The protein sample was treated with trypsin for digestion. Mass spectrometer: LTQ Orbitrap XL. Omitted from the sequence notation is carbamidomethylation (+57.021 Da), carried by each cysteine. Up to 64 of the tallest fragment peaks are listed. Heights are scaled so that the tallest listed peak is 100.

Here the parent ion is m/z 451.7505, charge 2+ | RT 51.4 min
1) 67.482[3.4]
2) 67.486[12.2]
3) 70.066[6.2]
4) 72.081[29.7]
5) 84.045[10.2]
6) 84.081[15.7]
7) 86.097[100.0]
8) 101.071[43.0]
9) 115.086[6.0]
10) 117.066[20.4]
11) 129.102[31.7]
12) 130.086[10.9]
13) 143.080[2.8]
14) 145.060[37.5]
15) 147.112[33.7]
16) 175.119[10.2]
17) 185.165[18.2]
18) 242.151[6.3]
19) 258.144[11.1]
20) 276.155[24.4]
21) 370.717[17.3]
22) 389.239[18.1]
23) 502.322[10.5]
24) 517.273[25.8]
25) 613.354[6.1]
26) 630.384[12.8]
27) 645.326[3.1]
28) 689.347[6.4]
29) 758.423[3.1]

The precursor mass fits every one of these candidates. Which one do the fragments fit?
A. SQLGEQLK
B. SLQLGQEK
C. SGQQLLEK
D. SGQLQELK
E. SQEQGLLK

(C)

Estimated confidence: 99%
Identified fragments: 84.045 -> Imm-E-H2O, 84.081 -> Imm-K-NH3, 86.097 -> Imm-L/I, 101.071 -> Imm-Q, 117.066 -> a2, 129.102 -> y1-H2O, 130.086 -> y1-NH3, 145.060 -> b2, 147.112 -> y1, 242.151 -> internal QL, 258.144 -> y2-H2O, 276.155 -> y2, 370.717 -> y6-H2O 2+, 389.239 -> y3, 502.322 -> y4, 613.354 -> y5-NH3, 630.384 -> y5